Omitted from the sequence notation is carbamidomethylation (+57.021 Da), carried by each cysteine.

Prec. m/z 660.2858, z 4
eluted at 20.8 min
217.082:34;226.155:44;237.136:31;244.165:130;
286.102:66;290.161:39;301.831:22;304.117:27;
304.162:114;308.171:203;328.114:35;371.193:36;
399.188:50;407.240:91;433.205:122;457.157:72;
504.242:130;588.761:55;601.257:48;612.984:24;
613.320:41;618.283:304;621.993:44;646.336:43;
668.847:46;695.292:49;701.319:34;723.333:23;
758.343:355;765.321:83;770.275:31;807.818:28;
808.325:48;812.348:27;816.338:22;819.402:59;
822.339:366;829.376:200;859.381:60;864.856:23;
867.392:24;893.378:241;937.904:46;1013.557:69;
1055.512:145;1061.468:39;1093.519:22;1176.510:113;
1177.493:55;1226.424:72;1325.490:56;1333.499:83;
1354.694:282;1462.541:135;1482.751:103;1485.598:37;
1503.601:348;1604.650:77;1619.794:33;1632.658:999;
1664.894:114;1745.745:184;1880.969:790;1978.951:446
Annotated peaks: 304.162 = y2 +ER; 433.205 = y3 +E; 504.242 = y4 +A; 618.283 = y5 +N; 765.321 = y6 +M[Oxidation]; 822.339 = y7 +G; 893.378 = y8 +A; 308.171 = b3 +AVH; 407.240 = b4 +V; 723.333 = b7 +NSN[Deamidated]; 867.392 = b9 +GS; 1061.468 = b11 +GH; 1176.510 = b12 +D; 588.761 = b12(2+); 1503.601 = b15 +PDD; 1632.658 = b16 +E; 1745.745 = b17 +L; 601.257 = y5-NH3; 701.319 = y6-CH4SO; 758.343 = y7-CH4SO; 829.376 = y8-CH4SO; 290.161 = b3-H2O; 1485.598 = b15-H2O; 807.818 = b16-H2O(2+); 808.325 = b16-NH3(2+); 864.856 = b17-NH3(2+); 1604.650 = a16; 237.136 = internal VH; 328.114 = internal DPD; 371.193 = internal ELAG; 457.157 = internal PDDE
Match: AVHVNSN[Deamidated]GSGHDPDDELAGM[Oxidation]NAEER (prob. 80%); AVHVN[Deamidated]SNGSGHDPDDELAGM[Oxidation]NAEER (prob. 15%)
Taxon: Sordaria macrospora; Neutral mass: 2637.114 Da

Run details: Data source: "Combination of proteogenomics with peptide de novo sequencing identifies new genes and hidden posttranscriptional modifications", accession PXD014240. Organism: Sordaria macrospora. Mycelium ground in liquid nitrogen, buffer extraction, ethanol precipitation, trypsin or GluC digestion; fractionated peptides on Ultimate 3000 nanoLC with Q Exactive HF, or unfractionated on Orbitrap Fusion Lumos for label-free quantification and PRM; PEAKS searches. Experimental condition: strain: R19027 (wild type); genotype: wild type; genome: PRJNA391581; material: mycelium; time: 7 days; medium: BMM liquid medium; method: trypsin digestion, pH 8. Proteins were digested with trypsin.